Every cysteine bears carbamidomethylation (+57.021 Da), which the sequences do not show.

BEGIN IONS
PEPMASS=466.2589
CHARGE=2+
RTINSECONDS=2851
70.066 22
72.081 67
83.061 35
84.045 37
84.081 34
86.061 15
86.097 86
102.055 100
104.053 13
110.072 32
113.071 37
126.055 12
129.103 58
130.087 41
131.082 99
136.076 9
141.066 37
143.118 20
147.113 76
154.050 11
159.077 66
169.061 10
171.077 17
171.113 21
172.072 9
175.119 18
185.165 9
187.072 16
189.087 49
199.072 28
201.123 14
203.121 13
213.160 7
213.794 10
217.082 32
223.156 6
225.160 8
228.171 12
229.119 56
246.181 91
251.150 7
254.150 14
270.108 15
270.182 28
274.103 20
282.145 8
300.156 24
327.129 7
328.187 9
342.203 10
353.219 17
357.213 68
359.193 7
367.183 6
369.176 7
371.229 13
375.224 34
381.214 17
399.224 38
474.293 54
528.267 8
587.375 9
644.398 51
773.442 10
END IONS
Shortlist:
1. ASEGIVEVK (0.99)
Formula: C40H70N10O15 | Mass error: +1.1 ppm | Matched intensity: 80% | From protein: Proline--tRNA ligase (proS, Q99UK9) | Residues: 532-540 | Organism: Staphylococcus aureus | Stretches of unproven order: A1-S2
Fragment assignments: 147.113: y1, 246.181: y2, 375.224: y3, 474.293: y4, 587.375: y5, 644.398: y6, 773.442: y7, 159.077: b2, 129.103: y1-H2O, 130.087: y1-NH3, 228.171: y2-H2O, 357.213: y3-H2O, 141.066: b2-H2O, 270.108: b3-H2O, 327.129: b4-H2O, 131.082: a2, 143.118: internal GI-CO, 169.061: internal EG-H2O, 171.113: internal GI, 185.165: internal IV-CO, 187.072: internal EG, 189.087: internal SE-CO, 199.072: internal SE-H2O, 201.123: internal VE-CO, 213.160: internal IV, 217.082: internal SE, 229.119: internal VE, 270.182: internal GIV, 274.103: internal SEG, 282.145: internal EGI-H2O, 300.156: internal EGI, 328.187: internal VEV, 342.203: internal IVE, 399.224: internal EGIV, 72.081: imm. V, 84.045: imm. E-H2O, 84.081: imm. K-NH3, 86.097: imm. L/I, 102.055: imm. E

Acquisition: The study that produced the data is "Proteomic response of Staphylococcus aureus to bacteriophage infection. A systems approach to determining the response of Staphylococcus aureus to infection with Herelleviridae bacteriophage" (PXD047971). The sample was prepared from Staphylococcus aureus. Sample details: strain: SA191REV (sequence type 239); material: cells; medium: LB. Digestion: trypsin. The mass spectrometer was Q Exactive HF.